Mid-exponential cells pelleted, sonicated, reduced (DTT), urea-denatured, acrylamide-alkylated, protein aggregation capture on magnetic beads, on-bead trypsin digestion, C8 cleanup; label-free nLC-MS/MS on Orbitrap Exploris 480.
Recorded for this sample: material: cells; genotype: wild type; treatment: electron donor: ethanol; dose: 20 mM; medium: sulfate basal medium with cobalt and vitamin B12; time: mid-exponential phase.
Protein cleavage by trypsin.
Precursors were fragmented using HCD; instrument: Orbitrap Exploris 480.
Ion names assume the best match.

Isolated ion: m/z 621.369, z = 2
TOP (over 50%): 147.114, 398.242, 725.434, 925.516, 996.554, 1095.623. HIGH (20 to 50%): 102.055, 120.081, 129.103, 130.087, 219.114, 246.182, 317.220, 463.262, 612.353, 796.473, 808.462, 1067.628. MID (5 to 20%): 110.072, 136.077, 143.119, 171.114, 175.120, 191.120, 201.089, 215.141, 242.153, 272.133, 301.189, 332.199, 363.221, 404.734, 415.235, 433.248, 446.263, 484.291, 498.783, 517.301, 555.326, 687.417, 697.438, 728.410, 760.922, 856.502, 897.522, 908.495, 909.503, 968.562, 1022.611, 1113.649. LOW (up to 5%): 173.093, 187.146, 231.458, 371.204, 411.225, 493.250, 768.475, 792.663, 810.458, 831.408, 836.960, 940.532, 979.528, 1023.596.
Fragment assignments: y(1) = 147.114, y(2) = 246.182, y(3) = 317.220, y(4) = 446.263, y(5) = 517.301, b(3) = 371.204, b(4) = 484.291, b(5) = 555.326, b(6) = 612.353, b(7) = 725.434, b(7)++ = 363.221, b(8) = 796.473, b(9) = 925.516, b(9)++ = 463.262, b(10) = 996.554, b(10)++ = 498.783, b(11) = 1095.623, y(1)-H2O = 129.103, y(1)-NH3 = 130.087, b(9)-NH3 = 908.495, b(10)-NH3 = 979.528, a(7) = 697.438, a(8) = 768.475, a(9) = 897.522, a(10) = 968.562, a(11) = 1067.628, internal GL-CO = 143.119, internal GL = 171.114, internal AE-CO = 173.093, internal AE = 201.089, internal LAG = 242.153, immonium E = 102.055
Top hit: RDVLAGLAEAVK (confidence 0.99)
PTMs: none | Molecular formula: C54H96N16O17 | Monoisotopic mass: 1240.7139 Da | Share of listed intensity explained: 71% | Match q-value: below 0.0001 | Source protein: 3-dehydroquinate synthase (aroB, A0A4P6HLM8) | Order taken from the database: R1-V3
Probable co-eluting peptide: FALTPAELPPGK, charge 2, m/z 620.85; its peaks: b(2) = 219.114, y(3) = 301.189, b(3) = 332.199, y(4) = 398.242, b(4) = 433.248, y(8) = 808.462, y(9) = 909.503